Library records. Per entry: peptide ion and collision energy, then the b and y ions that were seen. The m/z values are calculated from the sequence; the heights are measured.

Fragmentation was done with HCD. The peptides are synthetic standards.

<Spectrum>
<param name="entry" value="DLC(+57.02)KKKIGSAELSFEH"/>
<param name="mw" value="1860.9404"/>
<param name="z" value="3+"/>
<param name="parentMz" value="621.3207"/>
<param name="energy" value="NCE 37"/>
<mz>156.077 229.118 285.119 387.221 389.149 432.188 443.763 472.273 517.244 519.220 551.308 615.829 632.304 645.339 672.371 715.887 737.407 761.346 817.422 832.384 853.943 976.437 1089.521</mz>
<h>999 60 90 30 50 60 20 30 10 140 30 40 90 30 30 50 20 40 20 30 20 50 20</h>
<ion>"y1" "b2" "y2" "b6²⁺" "b3" "y3" "b7²⁺" "b8²⁺" "b4" "y4" "b10²⁺" "b11²⁺" "y5" "b5" "b12²⁺" "b13²⁺" "y13²⁺" "y6" "y14²⁺" "y7" "b15²⁺" "y9" "y10"</ion>
</Spectrum>

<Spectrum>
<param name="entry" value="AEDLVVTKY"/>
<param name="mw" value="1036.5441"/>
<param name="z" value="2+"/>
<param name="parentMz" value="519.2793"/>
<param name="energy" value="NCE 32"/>
<mz>182.081 201.087 310.176 316.114 411.224 429.198 510.292 609.361 627.335 722.445 837.472 966.514</mz>
<h>160 659 529 999 539 180 480 340 20 100 300 30</h>
<ion>"y1" "b2" "y2" "b3" "y3" "b4" "y4" "y5" "b6" "y6" "y7" "y8"</ion>
</Spectrum>

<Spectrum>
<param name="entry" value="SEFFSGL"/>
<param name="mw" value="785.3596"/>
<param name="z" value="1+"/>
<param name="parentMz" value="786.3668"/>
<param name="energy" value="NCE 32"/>
<mz>132.102 189.123 217.082 276.155 364.150 423.224 511.219 570.292</mz>
<h>70 110 999 200 909 100 60 30</h>
<ion>"y1" "y2" "b2" "y3" "b3" "y4" "b4" "y5"</ion>
</Spectrum>

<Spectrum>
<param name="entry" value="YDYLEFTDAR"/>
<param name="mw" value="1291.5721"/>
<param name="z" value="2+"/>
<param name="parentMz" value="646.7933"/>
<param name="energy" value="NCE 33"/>
<mz>175.119 246.156 279.098 361.183 442.161 462.231 555.245 609.299 684.288 738.342 851.426 1014.489 1129.516</mz>
<h>100 799 719 80 320 160 20 609 10 999 509 350 180</h>
<ion>"y1" "y2" "b2" "y3" "b3" "y4" "b4" "y5" "b5" "y6" "y7" "y8" "y9"</ion>
</Spectrum>

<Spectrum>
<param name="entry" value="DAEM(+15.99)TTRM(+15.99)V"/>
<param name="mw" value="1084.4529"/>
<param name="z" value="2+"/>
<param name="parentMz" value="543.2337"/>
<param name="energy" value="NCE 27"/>
<mz>118.086 187.071 265.122 316.114 385.680 411.177 421.223 450.202 463.149 484.694 485.720 522.270 564.197 623.318 665.245 770.354 821.346 899.396 968.381</mz>
<h>30 649 290 470 140 110 290 420 260 230 80 529 90 999 30 909 310 360 100</h>
<ion>"y1" "b2" "y2" "b3" "y6²⁺" "b7²⁺" "y3" "y7²⁺" "b4" "b8²⁺" "y8²⁺" "y4" "b5" "y5" "b6" "y6" "b7" "y7" "b8"</ion>
</Spectrum>

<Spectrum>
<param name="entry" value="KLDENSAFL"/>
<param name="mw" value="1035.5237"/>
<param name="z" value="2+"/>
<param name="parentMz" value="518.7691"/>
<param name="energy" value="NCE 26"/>
<mz>132.102 279.170 344.169 357.213 379.688 486.256 600.299 687.331 758.368 905.436</mz>
<h>440 539 40 10 50 20 30 150 999 619</h>
<ion>"y1" "y2" "b6²⁺" "b3" "b7²⁺" "b4" "b5" "b6" "b7" "b8"</ion>
</Spectrum>

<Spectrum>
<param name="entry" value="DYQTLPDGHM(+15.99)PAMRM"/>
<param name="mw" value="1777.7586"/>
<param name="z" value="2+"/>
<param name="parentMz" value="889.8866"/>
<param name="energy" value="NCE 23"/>
<mz>407.156 508.204 579.746 621.288 636.288 686.812 750.841 752.325 815.361 832.373 890.389 946.406 1027.448 1158.485</mz>
<h>20 50 30 90 10 20 10 20 10 30 999 30 10 170</h>
<ion>"b3" "b4" "y10²⁺" "b5" "y11²⁺" "y12²⁺" "y13²⁺" "y6" "b14²⁺" "y14²⁺" "b8" "y8" "b9" "y10"</ion>
</Spectrum>

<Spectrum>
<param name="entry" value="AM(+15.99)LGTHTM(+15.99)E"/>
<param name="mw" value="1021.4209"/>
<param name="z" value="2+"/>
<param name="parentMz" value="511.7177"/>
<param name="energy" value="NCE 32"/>
<mz>148.060 219.080 295.096 314.150 332.164 364.673 396.144 402.681 476.199 533.202 634.250 691.272 804.356 951.391</mz>
<h>60 769 120 20 50 20 130 30 70 200 100 629 999 30</h>
<ion>"y1" "b2" "y2" "b6²⁺" "b3" "b7²⁺" "y3" "y7²⁺" "y8²⁺" "y4" "y5" "y6" "y7" "y8"</ion>
</Spectrum>

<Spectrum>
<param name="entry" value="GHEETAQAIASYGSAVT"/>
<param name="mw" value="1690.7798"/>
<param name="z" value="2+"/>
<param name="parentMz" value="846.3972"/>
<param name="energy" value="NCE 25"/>
<mz>120.066 195.088 219.134 290.171 324.130 377.203 412.680 434.225 453.173 469.222 504.741 548.257 554.221 597.288 625.258 629.789 658.299 684.320 701.815 737.334 753.316 755.357 786.868 824.353 868.441 937.437 939.478 1008.474 1067.537 1095.506 1258.570 1315.591 1402.623 1473.661</mz>
<h>30 60 360 50 50 40 50 110 80 170 190 200 90 200 180 90 320 240 270 380 340 220 330 579 60 999 30 619 40 320 120 90 80 200</h>
<ion>"y1" "b2" "y2" "y3" "b3" "y4" "b8²⁺" "y5" "b4" "b9²⁺" "b10²⁺" "b11²⁺" "b5" "y6" "b6" "b12²⁺" "b13²⁺" "y7" "b14²⁺" "b15²⁺" "b7" "y8" "b16²⁺" "b8" "y9" "b9" "y10" "b10" "y11" "b11" "b12" "b13" "b14" "b15"</ion>
</Spectrum>

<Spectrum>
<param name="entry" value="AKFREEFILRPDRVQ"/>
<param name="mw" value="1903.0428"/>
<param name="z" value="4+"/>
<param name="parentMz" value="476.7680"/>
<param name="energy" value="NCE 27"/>
<mz>147.076 200.139 252.158 307.666 316.679 381.201 402.246 430.915 442.259 498.801 511.277 519.955 568.978 572.335 611.676 614.326 636.857</mz>
<h>20 110 20 10 20 30 10 20 70 60 10 40 999 60 150 20 10</h>
<ion>"y1" "b2" "b4²⁺" "y5²⁺" "b5²⁺" "b6²⁺" "y3" "b10³⁺" "y7²⁺" "y8²⁺" "b8²⁺" "y12³⁺" "y13³⁺" "y9²⁺" "y14³⁺" "y5" "y10²⁺"</ion>
</Spectrum>

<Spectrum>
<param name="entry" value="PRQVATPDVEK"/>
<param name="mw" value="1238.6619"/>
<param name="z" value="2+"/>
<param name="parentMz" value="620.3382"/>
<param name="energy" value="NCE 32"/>
<mz>147.113 254.161 276.155 327.190 375.224 382.220 433.230 481.288 482.764 547.285 552.325 571.812 587.304 653.373 688.351 759.388 858.457 865.453 964.521 986.515 1093.564</mz>
<h>490 140 350 30 320 20 260 60 80 60 130 10 300 410 60 40 30 999 310 30 370</h>
<ion>"y1" "b2" "y2" "b6²⁺" "y3" "b3" "b8²⁺" "b4" "b9²⁺" "b10²⁺" "b5" "y10²⁺" "y5" "b6" "y6" "y7" "y8" "b8" "b9" "y9" "b10"</ion>
</Spectrum>

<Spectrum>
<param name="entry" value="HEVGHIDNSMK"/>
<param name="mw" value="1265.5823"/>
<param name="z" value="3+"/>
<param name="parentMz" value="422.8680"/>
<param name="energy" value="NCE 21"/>
<mz>147.113 280.632 337.174 394.688 423.199 451.709 495.225 500.748 560.258 565.269 594.255 707.339</mz>
<h>20 40 10 20 999 10 60 20 30 20 40 30</h>
<ion>"y1" "b5²⁺" "b6²⁺" "b7²⁺" "b4" "b8²⁺" "b9²⁺" "y9²⁺" "b5" "y10²⁺" "y5" "y6"</ion>
</Spectrum>